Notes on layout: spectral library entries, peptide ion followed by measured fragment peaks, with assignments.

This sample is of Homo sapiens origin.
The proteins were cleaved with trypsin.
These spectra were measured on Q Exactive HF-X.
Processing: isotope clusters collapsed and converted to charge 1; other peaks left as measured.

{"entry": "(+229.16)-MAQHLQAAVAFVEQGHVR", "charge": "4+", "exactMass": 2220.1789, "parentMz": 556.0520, "mz": [101.071,102.055,110.071,120.081,136.076,143.118,167.093,171.113,175.119,187.072,195.088,214.250,230.171,242.150,271.141,274.188,306.121,361.211,376.277,394.221,411.247,432.249,468.269,480.355,490.254,560.308,576.409,578.318,579.300,591.303,596.327,619.296,636.323,669.372,690.333,697.367,707.361,725.370,733.535,747.356,782.456,804.377,810.451,824.439,827.477,846.619,911.516,938.509,960.707,971.508,1009.547,1042.544,1046.736,1052.589,1063.565,1075.678,1080.584,1117.773,1148.715,1151.659,1179.653,1232.801,1250.691,1304.841], "intensity": [91,94,402,543,46,53,39,41,198,57,75,40,375,57,42,82,45,142,145,44,48,66,199,47,142,283,40,37,136,51,220,184,113,111,64,536,70,268,129,141,44,557,331,97,76,200,51,703,74,49,945,41,306,57,45,81,1000,323,67,77,274,287,125,318], "assignment": ["imm Q","imm E","imm H","imm F","","int(AV-CO)","int(GH-CO)","int(AV)","y1","","int(GH)","","whole tag","int(LQ)","int(QAA)","y2","","b1","","y3-NH3","y3","b2","y4","","","b3","","","y5-NH3","","y5","","","a4","","b4","y6-H2O","y6","","","a5","","b5","y7","","","","b6","","y8","b7","y9","","a8","b8-NH3","","b8","","","a9","b9","","b10",""]}
Match probability: 99%

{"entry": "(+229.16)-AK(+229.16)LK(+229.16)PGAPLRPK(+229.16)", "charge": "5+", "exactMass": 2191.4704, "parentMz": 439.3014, "mz": [110.072,112.087,115.087,120.081,136.076,175.119,186.154,197.129,214.085,230.171,235.120,237.169,246.157,248.181,288.204,350.220,376.277,427.694,473.330,486.347,487.849,503.255,504.278,630.471,632.375,658.466,822.541,908.558,1064.681,1100.814,1128.811,1169.804,1199.803,1282.885,1315.892,1316.837,1325.927,1353.922,1537.063,1564.059,1581.087,1600.041,1678.097,1703.132,1721.105,1721.165,1727.133,1736.158,1756.163,1806.193,1835.200,1835.224,1861.203,1866.226,1878.230,1883.248,1907.228,1911.246,1964.325,2019.337,2035.358,2037.364,2065.360,2095.387], "intensity": [66,27,24,36,23,54,21,92,51,320,34,38,31,21,140,29,98,19,267,70,20,24,29,22,22,21,20,32,209,60,107,45,69,119,180,28,170,372,20,77,52,69,100,23,48,63,38,27,74,65,26,176,21,44,302,442,52,40,82,93,479,1000,94,47], "assignment": ["","imm R-NH3","","","","","","","","whole tag","","y2²⁺","","","","","y1","","y2","","","","","a2","","b2","y5-NH3","","y8","a4","b4","","","b6","","","a7","b7","","b9","","","","b10-NH3","","","","","","","","","","","","","","","","","","","",""]}
Match probability: 99%

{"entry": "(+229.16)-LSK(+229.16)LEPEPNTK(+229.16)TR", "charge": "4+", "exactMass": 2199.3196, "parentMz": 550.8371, "mz": [110.071,120.081,136.076,141.103,155.118,169.098,173.150,175.119,183.113,186.124,200.140,228.135,230.171,248.181,271.140,299.172,304.162,315.260,317.203,343.255,376.277,386.297,414.292,430.287,445.262,445.298,450.818,473.328,475.345,499.266,523.357,546.347,615.367,622.414,629.347,633.378,734.427,735.500,741.447,787.546,852.480,872.635,897.503,901.634,945.570,1001.677,1029.673,1100.650,1171.667,1227.775,1251.648,1255.770,1495.875,1586.975,1859.091,1886.079,1893.093,1972.174,2027.188,2044.211,2047.217,2157.314,2183.322,2200.332], "intensity": [237,85,105,114,70,76,71,250,100,60,387,192,969,57,65,78,68,189,59,369,390,85,1000,60,268,182,71,58,266,105,475,72,88,277,126,117,147,101,153,126,74,71,82,93,856,133,629,70,369,134,58,406,60,89,70,162,68,60,161,758,410,60,76,626], "assignment": ["","","","","","","","y1","","","","","whole tag","","","","","a1","","b1","","","","b2","","","b4²⁺","","","","","","","","","","","","","b3","","","","","y6","a5","b5","","y8","a7","","b7","","","","","","","","","","","","prec"]}
Match probability: 99%

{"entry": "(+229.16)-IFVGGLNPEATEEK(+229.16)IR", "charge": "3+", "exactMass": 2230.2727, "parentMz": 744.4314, "mz": [102.055,110.072,120.081,136.076,173.150,175.119,175.157,176.160,186.154,188.160,199.108,219.150,227.103,228.135,230.171,248.182,288.204,298.140,315.260,343.255,376.277,462.329,473.330,490.324,503.285,561.397,589.393,645.462,646.414,703.436,757.479,774.506,788.525,816.521,903.555,916.531,930.564,1004.597,1015.601,1058.611,1075.633,1104.667,1139.632,1146.612,1186.660,1189.755,1204.676,1217.753,1283.717,1284.707,1301.729,1316.822,1398.745,1415.770,1449.722,1642.899,1742.973,1889.032,2057.138,2059.146,2075.165,2132.332,2214.261,2232.287], "intensity": [32,64,132,61,65,226,33,50,48,51,66,64,106,58,1000,47,29,59,302,435,114,47,195,324,40,38,181,117,149,458,31,118,86,224,48,29,294,98,34,46,361,58,44,78,40,33,78,59,32,60,660,43,55,150,38,164,66,107,41,57,326,55,55,634], "assignment": ["imm E","","imm F","","","y1","","","","","int(PE-CO)","","int(PE)","int(LN)","whole tag","","y2","int(PEA)","a1","b1","","a2","","b2","","a3","b3","y3","b4","b5","y4-NH3","y4","a6","b6","y5","","b7","y6","","y7-NH3","y7","","b9-NH3","","y8-H2O","","y8","","y9-H2O","y9-NH3","y9","","y10-NH3","y10","","y13","","y15","","","","","",""]}
Match probability: 99%